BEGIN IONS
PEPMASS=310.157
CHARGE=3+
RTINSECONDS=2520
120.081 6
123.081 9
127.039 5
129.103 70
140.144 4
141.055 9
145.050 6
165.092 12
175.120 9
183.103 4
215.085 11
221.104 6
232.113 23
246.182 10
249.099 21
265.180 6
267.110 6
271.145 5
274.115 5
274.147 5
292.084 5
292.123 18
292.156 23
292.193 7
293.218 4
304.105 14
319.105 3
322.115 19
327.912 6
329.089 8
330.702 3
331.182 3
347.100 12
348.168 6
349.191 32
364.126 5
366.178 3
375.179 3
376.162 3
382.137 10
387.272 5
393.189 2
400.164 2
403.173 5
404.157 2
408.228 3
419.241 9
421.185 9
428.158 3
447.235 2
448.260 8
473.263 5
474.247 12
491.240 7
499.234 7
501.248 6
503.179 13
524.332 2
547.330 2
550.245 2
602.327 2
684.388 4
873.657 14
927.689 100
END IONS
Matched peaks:
246.182	y2
331.182	y3-H2O
349.191	y3
364.126	b3-H2O
382.137	b3
448.260	y4
547.330	y5
684.388	y6
Plausible peptides: {"DEHVVCKV": "fairly high"}
PTMs: none
Intensity explained: 11%
Bond coverage: 5 of 7
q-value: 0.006
Protein: Immunoglobulin heavy constant mu (IGHM, P01871)
Location: 83-90
Species: Homo sapiens
Neutral mass: 927.449 Da

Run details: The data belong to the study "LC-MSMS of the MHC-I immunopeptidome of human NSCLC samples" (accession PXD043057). organism=Homo sapiens. The sample: material: lung tumor tissue; clinical group: non-small cell lung carcinoma; extract: MHC class I immunoprecipitation (W6/32), eluted peptides. The peptides under study were measured in the absence of a protease digestion step. The instrument in this experiment was orbitrap.